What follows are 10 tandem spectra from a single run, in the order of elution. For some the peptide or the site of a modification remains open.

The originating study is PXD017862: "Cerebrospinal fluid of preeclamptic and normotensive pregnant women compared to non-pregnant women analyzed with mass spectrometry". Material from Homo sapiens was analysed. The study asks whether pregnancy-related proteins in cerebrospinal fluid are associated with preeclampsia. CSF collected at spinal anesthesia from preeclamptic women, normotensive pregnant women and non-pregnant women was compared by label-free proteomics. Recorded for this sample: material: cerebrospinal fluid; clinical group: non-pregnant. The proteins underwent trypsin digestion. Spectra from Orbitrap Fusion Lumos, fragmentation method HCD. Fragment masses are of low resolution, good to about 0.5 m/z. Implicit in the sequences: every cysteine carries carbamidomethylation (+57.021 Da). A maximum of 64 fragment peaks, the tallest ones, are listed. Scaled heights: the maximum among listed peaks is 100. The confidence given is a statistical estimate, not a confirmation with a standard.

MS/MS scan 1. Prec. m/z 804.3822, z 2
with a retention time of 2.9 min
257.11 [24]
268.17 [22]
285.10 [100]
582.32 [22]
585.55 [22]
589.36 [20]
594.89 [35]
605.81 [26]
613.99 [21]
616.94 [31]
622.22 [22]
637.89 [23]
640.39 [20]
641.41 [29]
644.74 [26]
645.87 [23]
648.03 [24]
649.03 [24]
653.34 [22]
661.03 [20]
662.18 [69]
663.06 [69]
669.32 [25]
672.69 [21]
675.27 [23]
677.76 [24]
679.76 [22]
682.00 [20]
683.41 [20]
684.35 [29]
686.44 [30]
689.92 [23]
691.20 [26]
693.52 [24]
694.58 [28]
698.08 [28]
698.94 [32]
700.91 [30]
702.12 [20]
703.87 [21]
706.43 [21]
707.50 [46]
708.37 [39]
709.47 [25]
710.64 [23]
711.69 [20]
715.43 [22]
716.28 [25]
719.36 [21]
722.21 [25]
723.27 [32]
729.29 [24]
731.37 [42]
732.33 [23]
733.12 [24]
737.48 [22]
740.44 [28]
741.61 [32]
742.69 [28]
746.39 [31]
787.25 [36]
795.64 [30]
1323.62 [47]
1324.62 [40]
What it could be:
1. FHPQKEAENQ(deam)HNK: 30%
2. FHPQ(deam)KEAENQHNK: 25%
3. FHPQKEAENQHN(deam)K: 25%
4. FHPQKEAEN(deam)QHNK: 10%
From protein: Beta-1,4-glucuronyltransferase 1 (B4GAT1, O43505)
Observed mass: 1606.750 Da
Assignments (top candidate):
m/z 285.10: b2
m/z 662.18: y11++
m/z 1323.62: y11
m/z 1324.62: y11 isotope
m/z 795.64: parent-H2O++
m/z 641.41: y5
m/z 257.11: a2
m/z 613.99: y10++

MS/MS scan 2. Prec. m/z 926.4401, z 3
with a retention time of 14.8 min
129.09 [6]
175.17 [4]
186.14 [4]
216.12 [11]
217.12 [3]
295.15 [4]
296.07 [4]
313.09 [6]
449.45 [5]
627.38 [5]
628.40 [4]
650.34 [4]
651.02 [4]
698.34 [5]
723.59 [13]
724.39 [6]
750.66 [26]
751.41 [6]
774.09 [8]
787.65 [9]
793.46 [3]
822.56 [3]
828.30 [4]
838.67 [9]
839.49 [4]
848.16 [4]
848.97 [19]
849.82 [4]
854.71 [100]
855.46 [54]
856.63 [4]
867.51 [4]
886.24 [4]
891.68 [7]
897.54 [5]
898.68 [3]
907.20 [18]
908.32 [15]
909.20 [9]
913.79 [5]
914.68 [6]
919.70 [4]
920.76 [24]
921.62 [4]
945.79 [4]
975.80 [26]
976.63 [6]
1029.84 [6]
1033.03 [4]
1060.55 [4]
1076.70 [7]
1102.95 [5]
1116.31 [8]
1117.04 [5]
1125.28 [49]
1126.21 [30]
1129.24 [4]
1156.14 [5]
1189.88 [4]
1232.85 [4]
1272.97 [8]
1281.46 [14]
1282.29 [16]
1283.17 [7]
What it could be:
1. SQPSQ(deam)PSDHHETPPAAPDRNPQNIR: 80%
2. SQPSQPSDHHETPPAAPDRNPQNIR via the M+1 peak: 10%
From protein: Neural cell adhesion molecule L1-like protein (CHL1, O00533)
Observed mass: 2776.298 Da
Assignments (top candidate):
m/z 854.71: y23+++
m/z 1125.28: y20++
m/z 975.80: y17++
m/z 750.66: y20+++
m/z 920.76: parent-H2O+++
m/z 848.97: y23-H2O+++
m/z 907.20: y16++
m/z 1281.46: y23++
m/z 723.59: y13++
m/z 216.12: b2
m/z 838.67: y15++
m/z 787.65: y21-H2O+++
m/z 774.09: y14++
m/z 313.09: b3
m/z 627.38: y5
m/z 449.45: y7++
m/z 897.54: y7
m/z 175.17: y1
m/z 295.15: b3-H2O
m/z 828.30: b8
m/z 1033.03: y18++

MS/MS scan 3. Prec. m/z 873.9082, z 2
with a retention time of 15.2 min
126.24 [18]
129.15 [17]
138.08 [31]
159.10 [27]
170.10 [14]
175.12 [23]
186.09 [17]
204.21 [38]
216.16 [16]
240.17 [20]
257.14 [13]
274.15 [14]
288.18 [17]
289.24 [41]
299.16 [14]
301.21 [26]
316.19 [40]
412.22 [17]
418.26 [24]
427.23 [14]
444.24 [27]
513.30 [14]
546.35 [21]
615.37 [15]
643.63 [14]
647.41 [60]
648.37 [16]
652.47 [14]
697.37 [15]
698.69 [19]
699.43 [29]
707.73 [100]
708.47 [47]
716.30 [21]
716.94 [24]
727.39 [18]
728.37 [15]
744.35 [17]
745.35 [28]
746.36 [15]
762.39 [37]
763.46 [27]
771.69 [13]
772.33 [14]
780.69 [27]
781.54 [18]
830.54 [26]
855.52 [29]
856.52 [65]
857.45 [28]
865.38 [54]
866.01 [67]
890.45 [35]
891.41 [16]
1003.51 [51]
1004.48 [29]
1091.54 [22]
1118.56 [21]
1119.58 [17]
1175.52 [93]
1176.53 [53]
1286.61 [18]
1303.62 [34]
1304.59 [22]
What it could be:
1. WQ(deam)QQGDLQDTKENR: 98%
Cleavages seen: 12 of 13
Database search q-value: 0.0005
From protein: Secretogranin-1 (CHGB, P05060)
Observed mass: 1745.802 Da
Assignments:
m/z 1175.52: y10
m/z 647.41: y5
m/z 1176.53: y10 isotope
m/z 1003.51: y8
m/z 289.24: y2
m/z 316.19: b2
m/z 762.39: y6
m/z 890.45: y7
m/z 1303.62: y11
m/z 1004.48: y8 isotope
m/z 745.35: y6-NH3
m/z 444.24: b3
m/z 418.26: y3
m/z 175.12: y1
m/z 1304.59: y11 isotope
m/z 546.35: y4
m/z 1118.56: y9
m/z 716.30: a6
m/z 1286.61: y11-NH3
m/z 727.39: b6-NH3
m/z 1119.58: y9 isotope
m/z 744.35: b6
m/z 288.18: a2
m/z 648.37: y5 isotope
m/z 891.41: y7 isotope
m/z 746.36: y6-NH3 isotope
m/z 427.23: b3-NH3
m/z 299.16: b2-NH3
m/z 652.47: y11++

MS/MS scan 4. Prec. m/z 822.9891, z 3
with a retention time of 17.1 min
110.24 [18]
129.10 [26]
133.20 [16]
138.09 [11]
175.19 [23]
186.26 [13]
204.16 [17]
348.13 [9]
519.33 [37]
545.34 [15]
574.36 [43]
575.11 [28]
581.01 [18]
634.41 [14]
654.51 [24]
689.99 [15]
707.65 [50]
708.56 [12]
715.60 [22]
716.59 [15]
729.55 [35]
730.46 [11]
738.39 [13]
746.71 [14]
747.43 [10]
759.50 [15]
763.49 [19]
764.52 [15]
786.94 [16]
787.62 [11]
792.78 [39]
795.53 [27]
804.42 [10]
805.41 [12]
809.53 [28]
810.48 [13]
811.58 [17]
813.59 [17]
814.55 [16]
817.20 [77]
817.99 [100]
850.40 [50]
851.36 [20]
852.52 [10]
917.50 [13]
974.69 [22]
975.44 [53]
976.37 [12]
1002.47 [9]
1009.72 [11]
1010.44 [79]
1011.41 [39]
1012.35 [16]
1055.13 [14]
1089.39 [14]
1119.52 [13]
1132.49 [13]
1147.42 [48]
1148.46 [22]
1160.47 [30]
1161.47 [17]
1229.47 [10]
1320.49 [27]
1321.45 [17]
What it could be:
1. CGEVRN(deam)EENACHCSEDCLAR: 65%
2. CGEVRNEEN(deam)ACHCSEDCLAR: 20%
From protein: Autotaxin (ENPP2, Q13822)
Observed mass: 2465.945 Da
Assignments (top candidate):
m/z 1010.44: y8
m/z 817.20: parent-H2O+++
m/z 975.44: b8
m/z 850.40: y7
m/z 707.65: y17+++
m/z 1147.42: y9
m/z 574.36: y9++
m/z 519.33: y4
m/z 729.55: b12++
m/z 1160.47: b10
m/z 809.53: b13++
m/z 1320.49: b11
m/z 654.51: y10++
m/z 175.19: y1
m/z 1148.46: y9 isotope
m/z 851.36: y7 isotope
m/z 763.49: y6
m/z 581.01: b10++
m/z 110.24: H immonium
m/z 811.58: y13++
m/z 1161.47: b10 isotope
m/z 1321.45: b11 isotope
m/z 545.34: b9++
m/z 689.99: y11++
m/z 1055.13: b17++
m/z 634.41: y5
m/z 746.71: y12++
m/z 1089.39: b9
m/z 917.50: b15++
m/z 976.37: b8 isotope
m/z 1002.47: y16-H2O++

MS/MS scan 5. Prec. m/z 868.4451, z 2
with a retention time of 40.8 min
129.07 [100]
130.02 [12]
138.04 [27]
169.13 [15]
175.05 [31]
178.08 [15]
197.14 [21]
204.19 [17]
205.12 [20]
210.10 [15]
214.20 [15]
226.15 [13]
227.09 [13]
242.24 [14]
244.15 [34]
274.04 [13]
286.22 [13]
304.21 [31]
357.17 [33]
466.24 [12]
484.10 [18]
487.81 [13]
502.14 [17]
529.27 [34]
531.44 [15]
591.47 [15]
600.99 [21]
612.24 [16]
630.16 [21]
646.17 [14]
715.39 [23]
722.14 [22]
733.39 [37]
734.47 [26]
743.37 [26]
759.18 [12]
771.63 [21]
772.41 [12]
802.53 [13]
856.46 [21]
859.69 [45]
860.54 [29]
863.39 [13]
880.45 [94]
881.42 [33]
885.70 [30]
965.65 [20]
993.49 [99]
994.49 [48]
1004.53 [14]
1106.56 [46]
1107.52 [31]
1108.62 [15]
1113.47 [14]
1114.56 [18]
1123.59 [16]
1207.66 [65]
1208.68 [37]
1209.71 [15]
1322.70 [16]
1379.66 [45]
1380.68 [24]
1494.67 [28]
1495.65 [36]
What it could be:
1. KIDGDTIIFSN(deam)VQER: 55%
2. KIDGDTIIFSNVQ(deam)ER: 40%
From protein: Neuronal cell adhesion molecule (NRCAM, Q92823)
Observed mass: 1734.876 Da
Assignments (top candidate):
m/z 993.49: y8
m/z 880.45: y7
m/z 1207.66: y10
m/z 994.49: y8 isotope
m/z 1106.56: y9
m/z 1379.66: y12
m/z 859.69: parent-H2O++
m/z 733.39: y6
m/z 1208.68: y10 isotope
m/z 529.27: b5
m/z 357.17: b3
m/z 881.42: y7 isotope
m/z 175.05: y1
m/z 304.21: y2
m/z 1107.52: y9 isotope
m/z 1494.67: y13
m/z 743.37: b7
m/z 1380.68: y12 isotope
m/z 715.39: a7 or y6-H2O
m/z 856.46: b8
m/z 630.16: b6
m/z 612.24: b6-H2O
m/z 1322.70: y11
m/z 214.20: a2
m/z 646.17: y5
m/z 242.24: b2
m/z 286.22: y2-H2O
m/z 863.39: y7-NH3

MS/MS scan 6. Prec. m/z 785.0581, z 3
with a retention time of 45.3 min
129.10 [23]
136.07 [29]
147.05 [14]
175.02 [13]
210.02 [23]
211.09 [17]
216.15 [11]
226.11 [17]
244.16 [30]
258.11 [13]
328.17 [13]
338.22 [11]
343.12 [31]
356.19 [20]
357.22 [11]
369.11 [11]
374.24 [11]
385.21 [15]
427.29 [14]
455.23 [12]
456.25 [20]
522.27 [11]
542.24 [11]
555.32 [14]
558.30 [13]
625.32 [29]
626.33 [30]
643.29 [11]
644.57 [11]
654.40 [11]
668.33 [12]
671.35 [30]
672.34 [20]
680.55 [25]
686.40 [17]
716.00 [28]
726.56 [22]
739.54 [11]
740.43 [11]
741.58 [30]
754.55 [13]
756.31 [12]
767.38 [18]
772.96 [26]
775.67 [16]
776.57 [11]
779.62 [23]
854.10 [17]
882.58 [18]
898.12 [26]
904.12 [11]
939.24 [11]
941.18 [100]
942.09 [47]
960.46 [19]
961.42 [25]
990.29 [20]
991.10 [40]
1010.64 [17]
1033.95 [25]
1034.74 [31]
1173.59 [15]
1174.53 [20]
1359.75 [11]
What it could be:
1. ASQSVSSYLAWYQQKPGQ(deam)APR: 85%
2. ASQSVSSYLAWYQQ(deam)KPGQAPR: 10%
Cleavages seen: 13 of 20
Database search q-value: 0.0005
Observed mass: 2352.152 Da
Assignments (top candidate):
m/z 941.18: y16++
m/z 343.12: y3
m/z 626.33: y6
m/z 136.07: Y immonium
m/z 716.00: y12++
m/z 1033.95: y18++
m/z 680.55: y11++
m/z 456.25: b5-NH3
m/z 356.19: b4-H2O
m/z 882.58: y8
m/z 854.10: y14++
m/z 1010.64: y9
m/z 1173.59: y10
m/z 175.02: y1
m/z 754.55: y7
m/z 455.23: b5-H2O or y4-NH3
m/z 374.24: b4
m/z 542.24: b6-H2O
m/z 1359.75: y11
m/z 904.12: b16-H2O++

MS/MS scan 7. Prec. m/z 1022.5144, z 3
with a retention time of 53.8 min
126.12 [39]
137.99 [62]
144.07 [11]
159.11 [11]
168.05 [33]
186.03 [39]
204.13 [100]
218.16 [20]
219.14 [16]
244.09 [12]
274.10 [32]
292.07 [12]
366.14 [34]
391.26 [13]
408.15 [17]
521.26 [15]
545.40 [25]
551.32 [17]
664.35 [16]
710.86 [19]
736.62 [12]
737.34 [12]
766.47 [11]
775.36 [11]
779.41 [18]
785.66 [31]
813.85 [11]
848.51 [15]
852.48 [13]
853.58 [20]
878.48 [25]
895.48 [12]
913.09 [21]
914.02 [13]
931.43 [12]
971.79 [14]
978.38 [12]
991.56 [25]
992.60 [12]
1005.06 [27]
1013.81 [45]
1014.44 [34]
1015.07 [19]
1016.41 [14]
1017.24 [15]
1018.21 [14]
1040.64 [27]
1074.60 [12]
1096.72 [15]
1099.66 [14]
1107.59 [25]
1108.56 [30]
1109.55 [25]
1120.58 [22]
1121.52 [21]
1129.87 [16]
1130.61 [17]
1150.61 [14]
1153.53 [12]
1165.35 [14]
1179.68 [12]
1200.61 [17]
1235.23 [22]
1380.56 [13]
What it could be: unknown
Observed mass: 3064.521 Da

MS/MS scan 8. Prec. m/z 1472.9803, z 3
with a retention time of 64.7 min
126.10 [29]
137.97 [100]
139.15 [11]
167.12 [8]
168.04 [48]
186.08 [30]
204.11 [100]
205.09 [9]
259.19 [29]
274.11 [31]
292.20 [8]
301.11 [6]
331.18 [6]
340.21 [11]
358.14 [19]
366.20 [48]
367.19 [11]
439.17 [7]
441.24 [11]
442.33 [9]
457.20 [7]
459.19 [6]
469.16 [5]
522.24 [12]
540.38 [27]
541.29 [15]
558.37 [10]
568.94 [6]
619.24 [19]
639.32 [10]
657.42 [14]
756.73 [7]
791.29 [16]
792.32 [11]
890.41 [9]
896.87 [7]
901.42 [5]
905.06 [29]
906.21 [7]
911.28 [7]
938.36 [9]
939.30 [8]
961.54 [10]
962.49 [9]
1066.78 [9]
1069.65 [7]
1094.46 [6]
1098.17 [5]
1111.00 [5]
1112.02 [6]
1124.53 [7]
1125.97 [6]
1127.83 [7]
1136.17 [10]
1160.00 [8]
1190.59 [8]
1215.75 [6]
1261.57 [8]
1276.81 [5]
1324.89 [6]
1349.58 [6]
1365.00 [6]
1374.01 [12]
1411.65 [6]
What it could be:
1. EEVVTVGN(deam)SVNEGLNQPTDDSCFDPYTVSHYAVGDEWER via the M+1 peak: 50%
2. EEVVTVGNSVNEGLN(deam)QPTDDSCFDPYTVSHYAVGDEWER via the M+1 peak: 30%
From protein: Fibronectin (FN1, P02751)
Observed mass: 4415.919 Da (M+1 peak)
Assignments (top candidate):
m/z 905.06: y15++
m/z 259.19: b2
m/z 540.38: b5-H2O
m/z 358.14: b3
m/z 619.24: y4
m/z 791.29: y6
m/z 657.42: b6
m/z 1374.01: y23++
m/z 340.21: b3-H2O
m/z 639.32: b6-H2O
m/z 961.54: y8
m/z 558.37: b5
m/z 890.41: y7
m/z 1261.57: y10
m/z 1124.53: y9
m/z 457.20: b4
m/z 1411.65: b14-NH3

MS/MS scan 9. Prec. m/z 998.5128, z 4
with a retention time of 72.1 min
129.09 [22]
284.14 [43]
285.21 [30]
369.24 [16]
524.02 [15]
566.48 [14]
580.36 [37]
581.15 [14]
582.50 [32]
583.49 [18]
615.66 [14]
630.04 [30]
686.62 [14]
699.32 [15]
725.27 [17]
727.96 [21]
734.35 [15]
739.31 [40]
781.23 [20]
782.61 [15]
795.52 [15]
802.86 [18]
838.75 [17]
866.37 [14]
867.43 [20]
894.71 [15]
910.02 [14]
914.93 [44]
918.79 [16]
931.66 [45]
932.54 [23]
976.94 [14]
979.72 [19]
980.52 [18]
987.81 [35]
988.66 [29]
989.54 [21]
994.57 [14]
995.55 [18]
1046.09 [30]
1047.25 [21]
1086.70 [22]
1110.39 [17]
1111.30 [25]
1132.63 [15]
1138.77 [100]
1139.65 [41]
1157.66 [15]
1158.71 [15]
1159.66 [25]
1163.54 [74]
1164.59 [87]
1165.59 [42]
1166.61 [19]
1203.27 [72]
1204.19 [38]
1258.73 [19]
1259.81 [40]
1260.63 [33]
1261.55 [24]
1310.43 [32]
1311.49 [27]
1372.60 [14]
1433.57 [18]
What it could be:
1. GVQIQAHPSQLVLTLEGEDLGELDKAMQ(deam)HISYLNSR: 75%
2. GVQIQAHPSQLVLTLEGEDLGELDKAMQHISYLNSR via the M+1 peak: 15%
From protein: Calsyntenin-1 (CLSTN1, O94985)
Observed mass: 3990.022 Da
Assignments (top candidate):
m/z 1138.77: y20++
m/z 1203.27: y21++
m/z 914.93: b26+++
m/z 1259.81: y22++
m/z 739.31: y6
m/z 580.36: b11++ or b6-NH3
m/z 1310.43: y23++
m/z 630.04: b12++
m/z 1046.09: y18++
m/z 1159.66: b11
m/z 129.09: a2
m/z 1086.70: y29+++
m/z 1258.73: b12
m/z 802.86: y21+++
m/z 1110.39: y19++
m/z 734.35: b7
m/z 782.61: y13++
m/z 524.02: b10++
m/z 686.62: b13++

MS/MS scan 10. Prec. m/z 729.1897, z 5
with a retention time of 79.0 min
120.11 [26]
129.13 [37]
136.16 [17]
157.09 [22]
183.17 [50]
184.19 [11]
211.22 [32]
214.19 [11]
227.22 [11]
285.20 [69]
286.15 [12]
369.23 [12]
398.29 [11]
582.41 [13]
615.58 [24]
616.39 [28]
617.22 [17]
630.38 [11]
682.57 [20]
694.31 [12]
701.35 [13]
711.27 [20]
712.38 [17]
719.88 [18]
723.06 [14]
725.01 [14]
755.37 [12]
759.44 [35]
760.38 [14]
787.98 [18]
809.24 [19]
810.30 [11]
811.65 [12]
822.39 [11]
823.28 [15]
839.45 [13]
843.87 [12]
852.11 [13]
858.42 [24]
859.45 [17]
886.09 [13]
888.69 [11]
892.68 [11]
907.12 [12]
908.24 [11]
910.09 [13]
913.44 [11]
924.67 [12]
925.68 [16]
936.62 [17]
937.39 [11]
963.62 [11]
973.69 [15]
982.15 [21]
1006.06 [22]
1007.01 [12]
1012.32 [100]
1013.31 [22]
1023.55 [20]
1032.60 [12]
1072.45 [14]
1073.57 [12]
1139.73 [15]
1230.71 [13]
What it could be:
1. GVQIPLPEGIN(deam)FVHEVVTNHAGFLTIGADLHFAK: 30%
2. GVQIPLPEGINFVHEVVTNHAGFLTIGADLHFAK via the M+1 peak: 25%
3. GVQIPLPEGINFVHEVVTN(deam)HAGFLTIGADLHFAK: 15%
Observed mass: 3640.912 Da
Assignments (top candidate):
m/z 1012.32: y28+++
m/z 285.20: b3
m/z 183.17: y3++
m/z 129.13: a2 or y1-H2O
m/z 120.11: F immonium
m/z 858.42: y8
m/z 157.09: b2
m/z 1006.06: y19++
m/z 859.45: y8 isotope
m/z 1072.45: y10
m/z 1073.57: y10 isotope
m/z 398.29: b4